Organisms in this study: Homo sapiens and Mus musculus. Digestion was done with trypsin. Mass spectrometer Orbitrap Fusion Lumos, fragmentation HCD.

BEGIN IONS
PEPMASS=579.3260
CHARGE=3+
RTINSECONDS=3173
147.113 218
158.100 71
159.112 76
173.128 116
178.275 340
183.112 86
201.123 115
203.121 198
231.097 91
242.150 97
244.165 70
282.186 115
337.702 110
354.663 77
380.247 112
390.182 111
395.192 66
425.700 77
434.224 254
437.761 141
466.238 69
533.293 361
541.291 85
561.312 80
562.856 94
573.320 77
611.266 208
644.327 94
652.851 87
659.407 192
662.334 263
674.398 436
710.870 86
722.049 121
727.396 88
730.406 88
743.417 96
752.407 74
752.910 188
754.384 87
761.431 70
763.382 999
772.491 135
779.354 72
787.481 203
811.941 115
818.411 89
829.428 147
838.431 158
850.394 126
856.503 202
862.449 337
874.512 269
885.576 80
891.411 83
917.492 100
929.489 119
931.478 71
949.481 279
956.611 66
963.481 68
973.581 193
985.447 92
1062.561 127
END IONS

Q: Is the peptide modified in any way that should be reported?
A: No, none.

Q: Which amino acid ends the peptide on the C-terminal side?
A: K, that is, lysine.

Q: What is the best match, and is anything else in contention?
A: LYRLQLSVTEVGTEK (99%)

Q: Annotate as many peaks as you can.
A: 147.113 [y1]; 434.224 [y4]; 533.293 [y5]; 662.334 [y6]; 763.382 [y7]; 862.449 [y8]; 949.481 [y9]; 1062.561 [y10]; 730.406 [y13++]; 811.941 [y14++]; 674.398 [b5]; 337.702 [b5++]; 787.481 [b6]; 874.512 [b7]; 437.761 [b7++]; 973.581 [b8]; 644.327 [y6-H2O]; 931.478 [y9-H2O]; 466.238 [y9-H2O++]; 856.503 [b7-H2O]; 573.320 [p-H2O+++]; 173.128 [LS-CO internal]; 183.112 [LS-H2O internal]; 201.123 [LS internal]; 231.097 [TE internal]; 242.150 [LQ internal]; 561.312 [YRLQ internal]